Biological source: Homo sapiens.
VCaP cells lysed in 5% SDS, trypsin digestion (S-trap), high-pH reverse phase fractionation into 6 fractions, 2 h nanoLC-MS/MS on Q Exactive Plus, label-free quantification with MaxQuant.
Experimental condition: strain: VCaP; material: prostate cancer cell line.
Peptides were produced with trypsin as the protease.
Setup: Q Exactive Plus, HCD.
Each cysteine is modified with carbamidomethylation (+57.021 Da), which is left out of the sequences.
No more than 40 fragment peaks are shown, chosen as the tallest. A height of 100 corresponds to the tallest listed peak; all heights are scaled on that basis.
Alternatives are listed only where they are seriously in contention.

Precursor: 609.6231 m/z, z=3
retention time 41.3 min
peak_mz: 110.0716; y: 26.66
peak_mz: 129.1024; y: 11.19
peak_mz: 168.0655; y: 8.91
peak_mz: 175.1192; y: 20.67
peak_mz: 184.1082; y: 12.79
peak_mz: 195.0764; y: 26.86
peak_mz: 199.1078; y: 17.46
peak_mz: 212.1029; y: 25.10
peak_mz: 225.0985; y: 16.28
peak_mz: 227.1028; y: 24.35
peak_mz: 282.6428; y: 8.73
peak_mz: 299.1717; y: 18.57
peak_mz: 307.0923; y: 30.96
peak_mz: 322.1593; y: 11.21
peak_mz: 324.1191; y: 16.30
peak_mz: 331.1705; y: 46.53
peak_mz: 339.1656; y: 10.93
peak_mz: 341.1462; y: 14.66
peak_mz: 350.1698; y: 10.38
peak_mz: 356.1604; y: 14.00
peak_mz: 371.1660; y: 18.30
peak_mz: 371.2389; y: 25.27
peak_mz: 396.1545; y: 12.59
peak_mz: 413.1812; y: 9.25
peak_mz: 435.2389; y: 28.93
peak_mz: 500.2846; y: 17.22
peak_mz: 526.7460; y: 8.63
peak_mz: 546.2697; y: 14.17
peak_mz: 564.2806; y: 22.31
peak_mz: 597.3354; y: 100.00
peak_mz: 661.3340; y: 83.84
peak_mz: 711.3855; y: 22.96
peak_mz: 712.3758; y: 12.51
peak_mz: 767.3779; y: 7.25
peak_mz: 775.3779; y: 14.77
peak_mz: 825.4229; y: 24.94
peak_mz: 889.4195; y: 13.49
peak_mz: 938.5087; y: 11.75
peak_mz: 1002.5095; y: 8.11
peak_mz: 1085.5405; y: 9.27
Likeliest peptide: NPEISHM[Oxidation]LNNPELM[Oxidation]R
ID confidence: 99%
PTMs: oxidation on M7 and oxidation on M14; Elemental formula: C75H123N23O26S2; Calculated mass: 1825.8451 Da; Explained intensity: 80%; Backbone bonds with an ion: 9 of 14; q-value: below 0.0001; Protein: Ubiquilin-4 (UBQLN4, Q9NRR5); Taxon: Homo sapiens; Precursor neutral mass: 1825.847 Da
Matched peaks:
ion	m/z
y(5)-CH4SO+	597.34
y(5)+	661.33
y(5)++	331.17
y(3)+	435.24
b(2)-NH3+	195.08
imm. H	110.07
y(3)-CH4SO+	371.24
b(2)+	212.10
y(7)-CH4SO+	825.42
int PE	227.10
y(4)+	564.28
y(1)+	175.12
y(5)-CH4SO++	299.17
int PE-CO	199.11
y(4)-CH4SO+	500.28
b(3)-NH3+	324.12
int SH	225.10
y(6)+	775.38
b(3)+	341.15
y(4)-H2O+	546.27
y(7)+	889.42
a(2)+	184.11
y(8)-CH4SO+	938.51
y(9)-CH4SO+	1085.54
b(7)++	413.18
y(4)++	282.64
b(9)++	526.75
y(8)+	1002.51